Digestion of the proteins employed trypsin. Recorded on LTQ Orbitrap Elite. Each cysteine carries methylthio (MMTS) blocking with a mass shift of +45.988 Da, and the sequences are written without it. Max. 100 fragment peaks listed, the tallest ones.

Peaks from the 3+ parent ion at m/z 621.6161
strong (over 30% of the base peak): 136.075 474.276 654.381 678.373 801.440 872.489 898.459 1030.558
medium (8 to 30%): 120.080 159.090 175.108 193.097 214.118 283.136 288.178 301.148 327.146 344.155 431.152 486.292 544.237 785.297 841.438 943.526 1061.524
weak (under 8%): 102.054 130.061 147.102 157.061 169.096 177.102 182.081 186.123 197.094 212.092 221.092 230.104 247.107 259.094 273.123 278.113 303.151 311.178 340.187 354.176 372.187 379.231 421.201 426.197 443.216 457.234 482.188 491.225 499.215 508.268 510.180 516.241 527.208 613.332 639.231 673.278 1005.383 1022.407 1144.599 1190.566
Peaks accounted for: {"136.075": "imm. Y", "678.373": "y5", "898.459": "y7", "841.438": "y6", "1061.524": "y8", "544.237": "b5", "193.097": "internal YG-CO", "159.090": "imm. W", "120.080": "imm. F", "431.152": "b4", "785.297": "b7-NH3", "673.278": "b6", "221.092": "internal YG", "527.208": "b5-NH3", "1022.407": "b9", "1005.383": "b9-NH3", "1190.566": "y9", "102.054": "imm. E", "311.178": "y4²⁺", "516.241": "a5", "259.094": "internal EE", "278.113": "internal GYG"}
Interpretation: SDNNLEEYGYGFWLR
Estimated probability: 0.99
Formula: C85H115N21O27; Matched intensity: 47%; Cleavages seen: 8 of 14; Neutral mass: 1861.826 Da